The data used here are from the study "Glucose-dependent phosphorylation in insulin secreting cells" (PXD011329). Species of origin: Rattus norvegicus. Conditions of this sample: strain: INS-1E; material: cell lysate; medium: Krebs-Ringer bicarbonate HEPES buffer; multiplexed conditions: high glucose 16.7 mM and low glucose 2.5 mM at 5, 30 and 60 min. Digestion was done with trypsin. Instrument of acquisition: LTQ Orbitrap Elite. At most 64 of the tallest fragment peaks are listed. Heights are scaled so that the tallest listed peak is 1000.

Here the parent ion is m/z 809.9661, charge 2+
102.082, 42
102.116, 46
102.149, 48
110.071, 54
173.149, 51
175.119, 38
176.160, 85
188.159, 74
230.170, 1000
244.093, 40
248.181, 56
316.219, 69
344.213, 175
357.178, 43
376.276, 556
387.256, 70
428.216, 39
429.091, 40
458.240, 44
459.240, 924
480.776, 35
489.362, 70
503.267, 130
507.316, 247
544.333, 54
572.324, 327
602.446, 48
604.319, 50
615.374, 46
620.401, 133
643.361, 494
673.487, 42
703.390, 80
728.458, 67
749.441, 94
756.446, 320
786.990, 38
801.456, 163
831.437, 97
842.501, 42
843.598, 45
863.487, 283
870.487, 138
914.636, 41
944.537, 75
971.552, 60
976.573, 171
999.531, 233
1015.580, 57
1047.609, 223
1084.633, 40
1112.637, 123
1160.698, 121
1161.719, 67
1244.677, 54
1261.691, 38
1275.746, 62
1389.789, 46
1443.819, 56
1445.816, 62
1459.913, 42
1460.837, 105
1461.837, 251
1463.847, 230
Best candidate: (tmt)-NDIAINELMK(tmt)
Assignment confidence: secure, 99%
PTMs: a TMT 6/10/11-plex tag on the N-terminus and a TMT 6/10/11-plex tag on K10 | Elemental formula: C65[13C]8H125N15[15N]2O21S | Precursor mass error: +0.7 ppm | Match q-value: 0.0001 | Organism: Rattus norvegicus | Measured neutral mass: 1617.918 Da | Order not shown by the fragments: none
Annotated peaks:
- intact tag, 230.170
- internal NE, 244.093
- a1+, 316.219
- b1+, 344.213
- internal INE, 357.178
- y1+, 376.276
- internal AINE, 428.216
- b2+, 459.240
- y2+, 507.316
- a3+, 544.333
- b3+, 572.324
- y3+, 620.401
- b4+, 643.361
- y4+, 749.441
- b5+, 756.446
- precursor-NH3++, 801.456
- y5+, 863.487
- b6+, 870.487
- y6+, 976.573
- b7+, 999.531
- y7+, 1047.609
- y8+, 1160.698